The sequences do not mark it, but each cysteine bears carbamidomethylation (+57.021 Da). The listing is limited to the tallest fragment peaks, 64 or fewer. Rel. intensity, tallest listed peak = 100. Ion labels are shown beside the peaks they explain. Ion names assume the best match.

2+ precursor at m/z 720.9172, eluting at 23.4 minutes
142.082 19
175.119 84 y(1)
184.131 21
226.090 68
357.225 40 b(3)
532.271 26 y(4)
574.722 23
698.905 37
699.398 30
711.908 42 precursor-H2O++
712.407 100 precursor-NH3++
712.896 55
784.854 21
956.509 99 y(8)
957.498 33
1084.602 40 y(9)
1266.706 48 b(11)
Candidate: VTRKPVVEEVER
Estimated probability: 0.90
Molecular formula: C62H109N19O20 | Order taken from the database: V1-R3, P5-E8, E9-E11

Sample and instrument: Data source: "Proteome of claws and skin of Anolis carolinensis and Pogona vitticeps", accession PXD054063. Organisms in this study: Anolis carolinensis and Pogona vitticeps. Protease: trypsin. The peptide ions were fragmented by HCD; the mass spectrometer was Orbitrap Exploris 480.